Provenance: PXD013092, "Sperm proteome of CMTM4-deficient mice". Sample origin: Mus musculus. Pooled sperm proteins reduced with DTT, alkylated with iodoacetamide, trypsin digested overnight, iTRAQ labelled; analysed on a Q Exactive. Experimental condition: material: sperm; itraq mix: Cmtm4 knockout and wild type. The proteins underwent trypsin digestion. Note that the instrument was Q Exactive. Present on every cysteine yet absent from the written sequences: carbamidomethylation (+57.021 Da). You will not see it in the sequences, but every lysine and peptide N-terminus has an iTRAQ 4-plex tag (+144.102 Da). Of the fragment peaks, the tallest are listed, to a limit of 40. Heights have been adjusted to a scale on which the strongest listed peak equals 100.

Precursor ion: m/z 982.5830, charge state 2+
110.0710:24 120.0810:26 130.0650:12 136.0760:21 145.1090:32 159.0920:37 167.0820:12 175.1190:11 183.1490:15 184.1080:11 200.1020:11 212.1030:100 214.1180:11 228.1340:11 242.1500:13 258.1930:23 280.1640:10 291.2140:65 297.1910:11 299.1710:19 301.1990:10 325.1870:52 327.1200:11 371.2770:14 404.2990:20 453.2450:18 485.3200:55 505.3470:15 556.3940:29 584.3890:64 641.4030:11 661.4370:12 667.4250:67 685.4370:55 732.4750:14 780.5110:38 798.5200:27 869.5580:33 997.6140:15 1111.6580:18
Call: LLGGVTIAQGGVLPNIQAV 99%
Modified residues: only the fixed ones | Bond coverage: 9 of 18 | Precursor neutral mass: 1963.151 Da | Specificity: one end was not made by the enzyme
What each peak is: 667.4250 is b6-H2O, 584.3890 is b5, 685.4370 is b6, 485.3200 is b4, 325.1870 is LPN internal, 780.5110 is b7-H2O, 869.5580 is b8, 145.1090 is cleaved tag, 556.3940 is a5, 798.5200 is b7, 258.1930 is b1, 299.1710 is y3-H2O, 1111.6580 is b11, 453.2450 is PNIQ internal, 997.6140 is b9, 371.2770 is b2, 228.1340 is LGG internal, 214.1180 is GGV internal